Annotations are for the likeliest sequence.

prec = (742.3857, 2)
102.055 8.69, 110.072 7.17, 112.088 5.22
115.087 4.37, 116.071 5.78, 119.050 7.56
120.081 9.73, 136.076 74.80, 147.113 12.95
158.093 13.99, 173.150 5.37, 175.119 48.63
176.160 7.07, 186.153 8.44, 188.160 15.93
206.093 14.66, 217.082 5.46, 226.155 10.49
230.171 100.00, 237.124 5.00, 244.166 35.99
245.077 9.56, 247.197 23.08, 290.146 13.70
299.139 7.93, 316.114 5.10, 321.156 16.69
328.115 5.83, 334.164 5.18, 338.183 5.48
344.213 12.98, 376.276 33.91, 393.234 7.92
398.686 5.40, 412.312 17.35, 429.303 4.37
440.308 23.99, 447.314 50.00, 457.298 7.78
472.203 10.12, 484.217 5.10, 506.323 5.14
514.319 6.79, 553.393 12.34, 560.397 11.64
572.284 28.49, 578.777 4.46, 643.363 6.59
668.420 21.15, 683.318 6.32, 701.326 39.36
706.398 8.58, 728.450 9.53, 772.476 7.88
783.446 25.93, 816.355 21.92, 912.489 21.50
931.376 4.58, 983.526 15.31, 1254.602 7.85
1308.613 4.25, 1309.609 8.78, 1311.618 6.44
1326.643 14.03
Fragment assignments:
y1 +R 175.119
y2 +Y 338.183
y4 +AY 572.284
y5 +E 701.326
y6 +D 816.355
y7 +D 931.376
b2 +(+229.16)-PL 440.308
b3 +L 553.393
b4 +D 668.420
b5 +D 783.446
b6 +E 912.489
b7 +A 983.526
y1-NH3 158.093
y2-NH3 321.156
y3-NH3 484.217
y5-H2O 683.318
a2 412.312
DE-CO internal 217.082
DE internal 245.077
DEA internal 316.114
Imm-E 102.055
Imm-R-NH3 112.088
Imm-Y 136.076
intact tag 230.171
Rank 1: (+229.16)-PLLDDEAYYR - 0.99
Modifications: a TMT 6/10/11-plex tag on the N-terminus
Molecular formula: C65[13C]4H103N14[15N]O21
Calculated mass: 1482.7557 Da
Bond coverage: 8 of 9
Organism: Mus musculus

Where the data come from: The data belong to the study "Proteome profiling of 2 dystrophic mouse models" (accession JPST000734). The material is from Mus musculus. Sample details: strain: C57BL/6 background; material: tibialis anterior muscle; health: mixed: healthy and Duchenne muscular dystrophy models; multiplexed genotypes: wild type, mdx, mdx52 (3 mice each); fraction: IEF fraction 18. The digesting enzyme was trypsin. Instrument = Q Exactive; fragmentation = HCD.